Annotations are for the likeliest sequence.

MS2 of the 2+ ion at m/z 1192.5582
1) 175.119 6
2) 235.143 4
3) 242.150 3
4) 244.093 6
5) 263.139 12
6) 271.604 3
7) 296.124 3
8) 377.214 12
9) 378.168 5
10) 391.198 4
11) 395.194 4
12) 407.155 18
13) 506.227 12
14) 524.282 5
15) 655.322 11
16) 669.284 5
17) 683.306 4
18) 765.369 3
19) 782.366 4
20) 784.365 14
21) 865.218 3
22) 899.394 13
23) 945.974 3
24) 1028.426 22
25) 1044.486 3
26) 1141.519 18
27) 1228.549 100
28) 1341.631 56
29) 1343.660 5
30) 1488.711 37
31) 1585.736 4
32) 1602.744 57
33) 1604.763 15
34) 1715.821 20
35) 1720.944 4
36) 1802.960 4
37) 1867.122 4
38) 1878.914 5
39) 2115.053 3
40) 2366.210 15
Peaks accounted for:
175.119	y1 +R
377.214	y3 +TT
524.282	y4 +F
655.322	y5 +M
784.365	y6 +E
899.394	y7 +D
1028.426	y8 +E
1141.519	y9 +L
1228.549	y10 +S
1341.631	y11 +I
1488.711	y12 +F
1602.744	y13 +N
1715.821	y14 +L
1878.914	y15 +Y
263.139	b2 +VY
378.168	b3 +D
506.227	b4 +Q
669.284	b5 +Y
782.366	b6 +L
1585.736	y13-NH3
235.143	a2
244.093	int. DQ
391.198	int. YLN
407.155	int. YDQ
Proposed peptide: VYDQYLNFISLEDEMFTTR
Probability correct: 0.99
Other possibilities: n/a
Mods: none; Formula: C108H158N24O35S; Monoisotopic mass: 2383.1042 Da; Precursor error: -1.0 ppm; Explained intensity: 85%; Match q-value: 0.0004; Source protein: Sec1 family domain-containing protein 1 (NEMVEDRAFT_v1g193946, A7SV88); Protein positions: 136-154; Measured neutral mass: 2383.102 Da; Stretches of unproven order: V1-Y2

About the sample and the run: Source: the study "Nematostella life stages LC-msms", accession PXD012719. organism=Nematostella vectensis. Proteolysis was carried out with trypsin. The measurements were made on Q Exactive. The peak lists were processed by MaxQuant, which moves fragments of known charge to their 1+ m/z.